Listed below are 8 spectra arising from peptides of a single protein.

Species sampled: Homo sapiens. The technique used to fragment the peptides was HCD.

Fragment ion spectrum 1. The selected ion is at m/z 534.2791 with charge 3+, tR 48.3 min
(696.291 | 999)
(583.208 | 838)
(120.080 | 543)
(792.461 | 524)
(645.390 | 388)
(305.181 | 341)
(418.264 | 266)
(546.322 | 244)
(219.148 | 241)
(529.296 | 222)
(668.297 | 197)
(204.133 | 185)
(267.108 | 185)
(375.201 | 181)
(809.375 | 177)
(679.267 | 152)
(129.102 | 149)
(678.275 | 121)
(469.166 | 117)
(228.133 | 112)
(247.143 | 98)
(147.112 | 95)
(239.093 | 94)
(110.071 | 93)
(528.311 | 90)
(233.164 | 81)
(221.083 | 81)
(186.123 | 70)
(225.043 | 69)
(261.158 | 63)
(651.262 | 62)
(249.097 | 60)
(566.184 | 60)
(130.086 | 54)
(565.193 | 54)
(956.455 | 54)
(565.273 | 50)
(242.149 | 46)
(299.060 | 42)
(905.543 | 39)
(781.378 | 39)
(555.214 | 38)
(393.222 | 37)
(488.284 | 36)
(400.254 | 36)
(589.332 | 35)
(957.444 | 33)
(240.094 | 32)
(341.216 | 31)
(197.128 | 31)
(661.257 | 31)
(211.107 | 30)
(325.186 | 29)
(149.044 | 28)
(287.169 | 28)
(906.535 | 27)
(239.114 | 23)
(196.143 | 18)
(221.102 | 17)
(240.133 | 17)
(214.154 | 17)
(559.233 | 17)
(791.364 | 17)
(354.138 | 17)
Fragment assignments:
  110.07 Imm-H
  120.08 Imm-F
  129.10 y1-H2O
  130.09 y1-NH3
  147.11 y1
  186.12 y2-H2O
  204.13 y2
  214.15 internal-QI-CO
  219.15 internal-FV-CO
  228.13 internal-NL
  233.16 internal-LF-CO
  239.11 a2
  242.15 internal-QI
  247.14 internal-FV
  249.10 b2-H2O
  261.16 internal-LF
  267.11 b2
  287.17 y3-H2O
  305.18 y3
  341.22 internal-NLL
  354.14 b3
  375.20 internal-FVQ
  400.25 y4-H2O
  418.26 y4
  469.17 b4
  488.28 internal-NLLF
  528.31 y5-H2O
  529.30 y5-NH3
  546.32 y5
  555.21 a5
  565.19 b5-H2O
  566.18 b5-NH3
  583.21 b5
  645.39 y6
  668.30 a6
  678.28 b6-H2O
  679.27 b6-NH3
  696.29 b6
  781.38 a7
  791.36 b7-H2O
  792.46 y7
  809.38 b7
  905.54 y8
Interpretation: HESDNLLFVQITGK - 99%

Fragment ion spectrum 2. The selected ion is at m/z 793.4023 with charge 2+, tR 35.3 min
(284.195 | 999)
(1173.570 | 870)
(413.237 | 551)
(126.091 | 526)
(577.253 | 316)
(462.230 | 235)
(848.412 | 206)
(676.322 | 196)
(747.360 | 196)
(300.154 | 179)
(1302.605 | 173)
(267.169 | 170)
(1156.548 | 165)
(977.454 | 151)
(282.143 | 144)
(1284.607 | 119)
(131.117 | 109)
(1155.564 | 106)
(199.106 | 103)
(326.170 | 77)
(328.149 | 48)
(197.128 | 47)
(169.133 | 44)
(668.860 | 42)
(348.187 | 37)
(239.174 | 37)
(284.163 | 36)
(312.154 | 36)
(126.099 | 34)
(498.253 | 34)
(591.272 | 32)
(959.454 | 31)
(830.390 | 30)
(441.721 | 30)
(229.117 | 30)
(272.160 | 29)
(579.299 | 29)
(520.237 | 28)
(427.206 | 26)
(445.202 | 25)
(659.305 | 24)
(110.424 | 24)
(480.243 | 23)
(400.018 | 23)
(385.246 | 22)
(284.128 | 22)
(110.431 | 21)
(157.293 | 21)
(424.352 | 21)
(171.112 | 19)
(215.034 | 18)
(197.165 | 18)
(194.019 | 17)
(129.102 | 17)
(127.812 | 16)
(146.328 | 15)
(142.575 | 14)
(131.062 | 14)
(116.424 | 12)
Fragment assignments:
  129.10 y1-H2O
  169.13 internal-PV-CO
  171.11 internal-AV
  197.13 internal-PV
  229.12 internal-VE
  267.17 b2-NH3
  272.16 internal-TAV
  284.20 b2
  326.17 internal-EPV
  348.19 y3
  385.25 a3
  413.24 b3
  445.20 y4-NH3
  462.23 y4
  498.25 internal-PVETA
  577.25 y5
  659.31 y6-NH3
  676.32 y6
  747.36 y7
  830.39 y8-H2O
  848.41 y8
  977.45 y9
  1155.56 y11-H2O
  1156.55 y11-NH3
  1173.57 y11
  1284.61 y12-H2O
  1302.61 y12
Interpretation: [+42.0106]-LKEPVETAVDNNSK - 90%; or LK[+42.0106]EPVETAVDNNSK - 10%
Positional isomers that this scan does not fully resolve.

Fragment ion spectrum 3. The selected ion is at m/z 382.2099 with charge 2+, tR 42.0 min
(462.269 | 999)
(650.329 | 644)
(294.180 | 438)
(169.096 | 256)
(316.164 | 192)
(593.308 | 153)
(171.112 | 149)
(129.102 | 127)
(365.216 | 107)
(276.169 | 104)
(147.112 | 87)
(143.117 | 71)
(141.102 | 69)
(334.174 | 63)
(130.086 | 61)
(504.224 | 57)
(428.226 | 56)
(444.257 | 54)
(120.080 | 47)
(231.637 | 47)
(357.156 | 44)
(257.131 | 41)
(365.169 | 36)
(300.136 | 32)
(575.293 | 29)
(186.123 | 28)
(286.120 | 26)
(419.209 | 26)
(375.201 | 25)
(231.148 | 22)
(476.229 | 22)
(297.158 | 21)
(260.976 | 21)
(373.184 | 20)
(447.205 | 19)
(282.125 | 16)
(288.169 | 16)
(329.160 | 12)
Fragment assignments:
  120.08 Imm-F
  129.10 y1-H2O
  130.09 y1-NH3
  141.10 internal-PA-CO
  143.12 a2
  147.11 y1
  169.10 internal-PA
  171.11 b2
  231.64 y4++
  276.17 y2-H2O
  286.12 internal-GMP
  294.18 y2
  297.16 y5++
  300.14 internal-MPA
  316.16 internal-PAF
  357.16 internal-GMPA
  365.22 y3
  444.26 y4-H2O
  447.21 internal-MPAF
  462.27 y4
  593.31 y5
  650.33 y6
Interpretation: LGMPAFK - 99%

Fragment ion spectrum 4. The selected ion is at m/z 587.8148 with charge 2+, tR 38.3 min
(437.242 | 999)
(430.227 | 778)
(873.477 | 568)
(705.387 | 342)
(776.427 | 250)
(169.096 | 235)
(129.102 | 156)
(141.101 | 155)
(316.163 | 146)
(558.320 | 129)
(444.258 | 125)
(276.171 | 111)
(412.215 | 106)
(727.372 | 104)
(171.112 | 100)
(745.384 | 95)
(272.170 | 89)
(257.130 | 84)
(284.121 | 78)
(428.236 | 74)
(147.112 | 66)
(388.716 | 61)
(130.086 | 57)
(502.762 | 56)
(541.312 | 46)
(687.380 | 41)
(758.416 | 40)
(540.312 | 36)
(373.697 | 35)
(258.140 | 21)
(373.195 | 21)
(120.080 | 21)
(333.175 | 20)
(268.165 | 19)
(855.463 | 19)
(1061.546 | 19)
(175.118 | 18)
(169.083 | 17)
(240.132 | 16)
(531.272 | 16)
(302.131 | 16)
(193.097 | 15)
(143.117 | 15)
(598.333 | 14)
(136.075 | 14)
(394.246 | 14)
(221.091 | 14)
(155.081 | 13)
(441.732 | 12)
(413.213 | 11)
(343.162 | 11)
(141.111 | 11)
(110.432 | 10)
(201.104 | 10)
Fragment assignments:
  120.08 Imm-F
  129.10 y1-H2O
  130.09 y1-NH3
  141.10 internal-PA-CO
  143.12 a2
  147.11 y1
  155.08 internal-PG
  169.10 internal-PA
  171.11 b2
  258.14 y2-H2O
  276.17 internal-FK
  284.12 internal-PGE
  316.16 internal-PAF
  333.18 y3
  388.72 y7++
  412.22 y4-H2O
  413.21 b8-NH3++
  428.24 y8-H2O++
  430.23 y4
  437.24 y8++
  441.73 b9-NH3++
  444.26 internal-PAFK
  502.76 y9++
  531.27 y10++
  540.31 y5-H2O
  541.31 internal-PAFKP
  558.32 y5
  598.33 internal-PAFKPG
  687.38 y6-H2O
  705.39 y6
  758.42 y7-H2O
  776.43 y7
  855.46 y8-H2O
  873.48 y8
  1061.55 y10
Interpretation: LGMPAFKPGEK - 99%

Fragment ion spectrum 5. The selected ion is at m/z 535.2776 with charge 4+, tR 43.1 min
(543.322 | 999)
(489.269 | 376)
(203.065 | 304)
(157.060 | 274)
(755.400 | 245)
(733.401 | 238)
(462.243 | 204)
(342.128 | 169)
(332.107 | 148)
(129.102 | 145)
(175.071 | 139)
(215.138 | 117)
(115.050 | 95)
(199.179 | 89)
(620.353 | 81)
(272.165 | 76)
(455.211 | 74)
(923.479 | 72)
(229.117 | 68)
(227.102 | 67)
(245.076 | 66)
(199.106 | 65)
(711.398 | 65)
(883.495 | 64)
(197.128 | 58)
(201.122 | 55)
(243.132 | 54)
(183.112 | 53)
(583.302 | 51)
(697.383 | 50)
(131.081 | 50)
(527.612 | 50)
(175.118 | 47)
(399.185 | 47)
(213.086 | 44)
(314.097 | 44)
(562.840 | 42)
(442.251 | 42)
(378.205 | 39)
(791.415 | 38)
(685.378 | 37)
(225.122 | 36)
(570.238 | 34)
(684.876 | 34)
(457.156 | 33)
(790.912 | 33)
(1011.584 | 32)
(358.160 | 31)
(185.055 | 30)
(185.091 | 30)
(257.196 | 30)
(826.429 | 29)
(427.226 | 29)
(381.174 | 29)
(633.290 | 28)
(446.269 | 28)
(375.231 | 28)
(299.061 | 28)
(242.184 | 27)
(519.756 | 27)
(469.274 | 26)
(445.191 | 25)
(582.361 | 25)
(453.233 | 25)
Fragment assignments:
  175.07 a2
  175.12 y1
  183.11 internal-SL-H2O
  185.06 b2-H2O
  185.09 internal-DP-CO
  199.11 internal-PE-CO
  201.12 internal-SL
  203.07 b2
  213.09 internal-DP
  215.14 internal-EL-CO
  225.12 internal-EL-H2O
  227.10 internal-PE
  229.12 internal-LD
  242.18 internal-LK
  243.13 internal-EL
  245.08 internal-DE
  257.20 internal-KK
  272.17 y5++
  314.10 b3-H2O
  332.11 b3
  342.13 internal-DPE
  358.16 internal-DEL
  375.23 y3
  378.21 y7++
  381.17 internal-PDPA
  442.25 y8++
  445.19 b4
  446.27 y4
  455.21 internal-LDPE
  457.16 internal-DPED
  469.27 internal-KKPD
  489.27 y13+++
  527.61 y14+++
  543.32 y5
  562.84 y10++
  583.30 internal-PEDLK
  620.35 y11++
  684.88 y12++
  685.38 y12++ isotope
  711.40 internal-PEDLKK
  733.40 y13++
  755.40 y7
  790.91 y14++
  791.42 y14++ isotope
  883.50 y8
  1011.58 y9
Interpretation: SDELLDPEDLKKPDPASLR - 99%

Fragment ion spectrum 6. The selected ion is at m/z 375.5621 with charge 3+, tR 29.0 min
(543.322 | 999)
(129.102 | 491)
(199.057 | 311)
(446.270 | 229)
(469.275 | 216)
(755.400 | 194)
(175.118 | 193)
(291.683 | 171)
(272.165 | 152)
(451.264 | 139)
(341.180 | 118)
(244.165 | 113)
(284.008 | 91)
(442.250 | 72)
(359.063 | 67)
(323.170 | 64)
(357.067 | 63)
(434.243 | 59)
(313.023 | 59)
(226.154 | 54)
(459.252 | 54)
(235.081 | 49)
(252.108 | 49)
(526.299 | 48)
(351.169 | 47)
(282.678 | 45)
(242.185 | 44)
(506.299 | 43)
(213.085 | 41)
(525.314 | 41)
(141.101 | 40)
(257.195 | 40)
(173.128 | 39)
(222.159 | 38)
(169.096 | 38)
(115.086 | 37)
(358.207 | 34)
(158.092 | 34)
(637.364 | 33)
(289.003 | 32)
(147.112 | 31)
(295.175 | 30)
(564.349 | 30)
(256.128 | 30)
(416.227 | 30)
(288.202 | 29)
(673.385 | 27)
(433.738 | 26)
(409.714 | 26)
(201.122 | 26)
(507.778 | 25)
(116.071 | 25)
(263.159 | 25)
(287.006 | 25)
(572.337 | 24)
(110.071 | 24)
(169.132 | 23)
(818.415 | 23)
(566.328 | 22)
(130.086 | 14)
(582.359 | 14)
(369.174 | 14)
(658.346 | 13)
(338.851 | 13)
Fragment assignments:
  141.10 internal-PA-CO
  158.09 y1-NH3
  169.10 internal-PA
  173.13 internal-SL-CO
  175.12 y1
  201.12 internal-SL
  213.09 internal-PD
  226.15 internal-KP
  242.19 b2
  256.13 internal-PAS
  257.20 internal-KK
  263.16 y5-H2O++
  272.17 y5++
  282.68 b5-H2O++
  288.20 y2
  291.68 b5++
  341.18 internal-KPD
  358.21 y3-NH3
  433.74 y8-NH3++
  442.25 y8++
  446.27 y4
  469.28 internal-KKPD
  506.30 y9++
  525.31 y5-H2O
  526.30 y5-NH3
  543.32 y5
  564.35 b5-H2O
  582.36 b5
  658.35 y6
  755.40 y7
Interpretation: LKKPDPASLR - 99%

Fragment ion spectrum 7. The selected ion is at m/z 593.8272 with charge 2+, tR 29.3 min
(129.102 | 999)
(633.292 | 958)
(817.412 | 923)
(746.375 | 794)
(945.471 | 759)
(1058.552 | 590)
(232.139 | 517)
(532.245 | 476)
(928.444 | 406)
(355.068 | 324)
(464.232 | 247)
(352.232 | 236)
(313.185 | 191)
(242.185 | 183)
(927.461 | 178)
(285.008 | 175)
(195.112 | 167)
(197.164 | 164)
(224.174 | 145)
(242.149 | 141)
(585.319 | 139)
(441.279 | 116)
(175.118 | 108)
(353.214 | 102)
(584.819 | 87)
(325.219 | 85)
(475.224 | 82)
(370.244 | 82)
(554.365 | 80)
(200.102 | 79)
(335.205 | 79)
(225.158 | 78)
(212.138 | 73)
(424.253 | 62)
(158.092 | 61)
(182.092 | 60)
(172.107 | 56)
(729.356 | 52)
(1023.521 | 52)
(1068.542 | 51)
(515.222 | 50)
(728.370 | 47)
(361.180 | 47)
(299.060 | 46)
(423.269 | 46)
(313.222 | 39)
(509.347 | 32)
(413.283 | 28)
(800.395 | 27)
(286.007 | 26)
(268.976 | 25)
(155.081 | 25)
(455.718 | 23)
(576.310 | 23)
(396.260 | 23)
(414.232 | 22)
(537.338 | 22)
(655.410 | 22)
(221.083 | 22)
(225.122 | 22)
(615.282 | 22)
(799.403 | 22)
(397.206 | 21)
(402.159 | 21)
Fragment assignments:
  158.09 y1-NH3
  172.11 internal-QA-CO
  175.12 y1
  200.10 internal-QA
  224.17 b2-H2O
  225.16 b2-NH3
  232.14 y2
  242.15 internal-LQ
  242.19 b2
  313.19 internal-LQA
  352.23 b3-H2O
  353.21 b3-NH3
  361.18 y3
  370.24 b3
  402.16 internal-TGNE
  413.28 a4
  414.23 internal-QALT
  423.27 b4-H2O
  424.25 b4-NH3
  441.28 b4
  464.23 y9-H2O++
  475.22 y4
  515.22 y5-NH3
  532.25 y5
  537.34 b5-NH3
  554.37 b5
  584.82 precursor-H2O++
  585.32 precursor-NH3++
  615.28 y6-H2O
  633.29 y6
  655.41 b6
  728.37 y7-H2O
  729.36 y7-NH3
  746.38 y7
  799.40 y8-H2O
  817.41 y8
  927.46 y9-H2O
  928.44 y9-NH3
  945.47 y9
  1058.55 y10
Interpretation: KLQALTGNEGR - 99%

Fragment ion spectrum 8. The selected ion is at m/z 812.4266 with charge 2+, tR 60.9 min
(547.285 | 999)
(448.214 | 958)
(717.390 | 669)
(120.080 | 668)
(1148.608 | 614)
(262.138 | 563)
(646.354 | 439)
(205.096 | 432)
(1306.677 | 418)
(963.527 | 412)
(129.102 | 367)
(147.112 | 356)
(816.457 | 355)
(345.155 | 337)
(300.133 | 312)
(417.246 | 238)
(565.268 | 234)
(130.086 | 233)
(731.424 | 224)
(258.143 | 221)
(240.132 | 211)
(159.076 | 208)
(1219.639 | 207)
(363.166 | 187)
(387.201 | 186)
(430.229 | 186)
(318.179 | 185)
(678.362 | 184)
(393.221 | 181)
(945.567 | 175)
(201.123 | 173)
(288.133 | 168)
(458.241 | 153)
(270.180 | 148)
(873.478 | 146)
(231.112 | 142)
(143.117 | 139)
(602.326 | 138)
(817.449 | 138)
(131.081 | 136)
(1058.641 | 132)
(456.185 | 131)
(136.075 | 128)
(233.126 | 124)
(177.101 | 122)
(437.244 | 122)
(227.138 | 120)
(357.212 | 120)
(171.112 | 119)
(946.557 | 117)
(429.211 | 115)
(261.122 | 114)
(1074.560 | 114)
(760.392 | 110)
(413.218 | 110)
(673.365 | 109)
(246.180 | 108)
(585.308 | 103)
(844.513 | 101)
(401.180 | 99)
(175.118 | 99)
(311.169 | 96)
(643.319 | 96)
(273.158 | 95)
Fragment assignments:
  120.08 Imm-F
  129.10 y1-H2O
  130.09 y1-NH3
  131.08 internal-SA-CO
  143.12 internal-GI-CO
  147.11 y1
  159.08 internal-SA
  171.11 internal-GI
  177.10 a2
  201.12 internal-IS
  205.10 b2
  240.13 internal-GIS-H2O
  258.14 internal-GIS
  262.14 y2
  270.18 internal-VAV
  318.18 b3
  387.20 b4-H2O
  401.18 internal-VWD
  417.25 internal-FVAV
  448.21 y3
  458.24 b5-H2O
  547.29 y4
  643.32 b7-H2O
  646.35 y5
  717.39 y6
  816.46 y7
  963.53 y8
  1074.56 y9-NH3
  1148.61 y10
  1219.64 y11
  1306.68 y12
Interpretation: FGISAGQFVAVVWDK - 99%

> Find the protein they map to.
Anamorsin (CIAPIN1, Q6FI81).

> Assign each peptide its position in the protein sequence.
FGISAGQFVAVVWDK (4-18), KLQALTGNEGR (31-41), LKEPVETAVDNNSK (95-108), HESDNLLFVQITGK (149-162), SDELLDPEDLKKPDPASLR (215-233), LKKPDPASLR (224-233), LGMPAFK (291-297), LGMPAFKPGEK (291-301).

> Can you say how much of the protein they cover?
They account for 84 of the protein's 312 residues (27%).